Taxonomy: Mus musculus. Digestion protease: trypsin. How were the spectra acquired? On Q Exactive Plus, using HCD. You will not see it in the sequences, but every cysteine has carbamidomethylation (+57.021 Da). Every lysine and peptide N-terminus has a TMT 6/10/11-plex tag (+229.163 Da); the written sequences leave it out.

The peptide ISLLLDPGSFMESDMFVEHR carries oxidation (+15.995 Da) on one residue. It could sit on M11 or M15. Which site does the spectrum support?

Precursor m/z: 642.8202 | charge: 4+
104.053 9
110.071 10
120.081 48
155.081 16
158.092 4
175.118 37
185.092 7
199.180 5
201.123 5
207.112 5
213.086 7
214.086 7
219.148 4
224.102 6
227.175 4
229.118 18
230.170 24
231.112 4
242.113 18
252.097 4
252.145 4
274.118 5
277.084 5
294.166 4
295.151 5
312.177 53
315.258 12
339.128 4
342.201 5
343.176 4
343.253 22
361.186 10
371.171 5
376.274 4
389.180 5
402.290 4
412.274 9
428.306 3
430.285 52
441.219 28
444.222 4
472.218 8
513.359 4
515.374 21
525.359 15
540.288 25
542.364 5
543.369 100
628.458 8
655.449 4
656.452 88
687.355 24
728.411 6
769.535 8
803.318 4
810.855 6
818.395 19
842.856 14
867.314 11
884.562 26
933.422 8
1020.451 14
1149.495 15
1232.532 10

The ion evidence from y6 at 818.395, y8 at 1020.451 and y9 at 1149.495 matches a modified M11 and not a modification on M15. Site = M11; peptide = ISLLLDPGSFM[+15.9949]ESDMFVEHR.

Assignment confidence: very strong
Identified fragments: 175.118 is y1 | 312.177 is y2 | 441.219 is y3 | 540.288 is y4 | 687.355 is y5 | 818.395 is y6 | 933.422 is y7 | 1020.451 is y8 | 1149.495 is y9 | 842.856 is y14^2+ | 343.253 is b1 | 430.285 is b2 | 543.369 is b3 | 656.452 is b4 | 769.535 is b5 | 884.562 is b6 | 158.092 is y1-NH3 | 294.166 is y2-H2O | 295.151 is y2-NH3 | 1232.532 is y10-CH4SO | 810.855 is y14-CH4SO^2+ | 412.274 is b2-H2O | 525.359 is b3-H2O | 315.258 is a1 | 402.290 is a2 | 515.374 is a3 | 628.458 is a4 | 155.081 is int. PG | 185.092 is int. DP-CO | 199.180 is int. LL-CO | 201.123 is int. SL | 213.086 is int. DP | 224.102 is int. PGS-H2O | 227.175 is int. LL | 229.118 is int. LD | 242.113 is int. PGS | 277.084 is int. M[+15.9949]E | 342.201 is int. LLD | 389.180 is int. PGSF | 104.053 is immonium M | 110.071 is immonium H | 120.081 is immonium F | 230.170 is whole tag